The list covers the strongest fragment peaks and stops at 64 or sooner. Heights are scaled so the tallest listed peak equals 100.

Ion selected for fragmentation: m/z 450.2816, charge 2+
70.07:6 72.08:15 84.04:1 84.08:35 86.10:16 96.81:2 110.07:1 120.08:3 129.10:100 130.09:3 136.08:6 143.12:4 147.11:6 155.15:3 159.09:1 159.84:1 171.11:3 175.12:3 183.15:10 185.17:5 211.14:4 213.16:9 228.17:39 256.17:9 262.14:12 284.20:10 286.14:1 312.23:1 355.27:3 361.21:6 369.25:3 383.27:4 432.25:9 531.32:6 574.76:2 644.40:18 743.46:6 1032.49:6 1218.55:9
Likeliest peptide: (+57.02)-VVLVAVDK (90%)
Matched intensity: 84%; Backbone bonds with an ion: 7 of 7; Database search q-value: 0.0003; From protein: Complement C3 (C3, P01024); Protein positions: 593-600; Neutral mass: 898.549 Da
Labelled peaks: a1 = 129.10, a2 = 228.17, immonium K-NH3 = 84.08, y6 = 644.40, immonium L/I = 86.10, immonium V = 72.08, y2 = 262.14, internal LVA = 284.20, b2 = 256.17, y4 = 432.25, internal VL = 213.16, y7 = 743.46, y3 = 361.21, y1 = 147.11, y5 = 531.32, internal VL-CO = 185.17, internal VA-CO = 143.12, internal VLVA = 383.27, internal VA = 171.11, y1-NH3 = 130.09, b3 = 369.25, internal AVD = 286.14, internal VLV = 312.23

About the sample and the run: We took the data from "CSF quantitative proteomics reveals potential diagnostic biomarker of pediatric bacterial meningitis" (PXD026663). The material is from Homo sapiens. Conditions of this sample: material: cerebrospinal fluid. Digestion of the proteins employed trypsin. Analysis was carried out on Q Exactive. Processing: isotope clusters collapsed and converted to charge 1; other peaks left as measured.